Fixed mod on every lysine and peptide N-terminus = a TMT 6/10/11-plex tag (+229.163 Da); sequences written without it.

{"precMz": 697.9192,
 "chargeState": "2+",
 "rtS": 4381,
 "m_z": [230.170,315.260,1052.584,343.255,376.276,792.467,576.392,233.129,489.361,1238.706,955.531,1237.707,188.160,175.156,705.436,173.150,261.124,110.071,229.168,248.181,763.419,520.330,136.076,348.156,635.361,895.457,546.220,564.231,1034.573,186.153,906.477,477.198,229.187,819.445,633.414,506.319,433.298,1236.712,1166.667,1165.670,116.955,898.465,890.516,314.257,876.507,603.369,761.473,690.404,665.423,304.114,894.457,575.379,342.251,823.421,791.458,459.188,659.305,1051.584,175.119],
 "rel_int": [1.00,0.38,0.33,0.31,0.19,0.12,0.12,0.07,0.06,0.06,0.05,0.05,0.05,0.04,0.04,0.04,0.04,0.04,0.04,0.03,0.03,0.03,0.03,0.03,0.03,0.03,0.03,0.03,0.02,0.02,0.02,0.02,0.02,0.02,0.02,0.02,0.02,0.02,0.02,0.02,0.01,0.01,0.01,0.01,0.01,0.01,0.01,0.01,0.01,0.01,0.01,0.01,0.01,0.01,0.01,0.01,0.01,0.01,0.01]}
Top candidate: IPYSESIK
ID confidence: 0.99
Elemental formula: C59[13C]8H109N11[15N]2O18; Matched intensity: 78%; Backbone bonds with an ion: 7 of 7; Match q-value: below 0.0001; Neutral mass: 1393.824 Da; Residues whose order the peaks leave open: none
Fragment ions: 376.276 is y1; 489.361 is y2; 576.392 is y3; 705.436 is y4; 792.467 is y5; 955.531 is y6; 1052.584 is y7; 343.255 is b1; 603.369 is b3; 690.404 is b4; 819.445 is b5; 906.477 is b6; 1034.573 is y7-H2O; 315.260 is a1; 575.379 is a3; 233.129 is internal PY-CO; 261.124 is internal PY; 304.114 is internal SES; 348.156 is internal PYS; 477.198 is internal PYSE; 564.231 is internal PYSES; 136.076 is imm. Y; 230.170 is intact tag
Probable second peptide in the scan: LYEQLSGK [z=2] - 433.298 is y2; 506.319 is b2; 520.330 is y3; 633.414 is y4; 635.361 is b3; 761.473 is y5; 763.419 is b4; 876.507 is b5; 890.516 is y6

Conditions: This one is from Homo sapiens. The study asks how homozygous knockout of HBB in the human erythroid progenitor cell line HUDEP2 leads to up-regulation of HBG1/2 (fetal globin). Wild-type and HBB-knockout cells (three biological replicates each) were compared by ATAC-seq, RNA-seq, TMT-labelled proteomics and TiO2-enriched phosphoproteomics. Enzymatic digestion was performed using trypsin. Fragmentation by HCD; spectra measured on LTQ Orbitrap.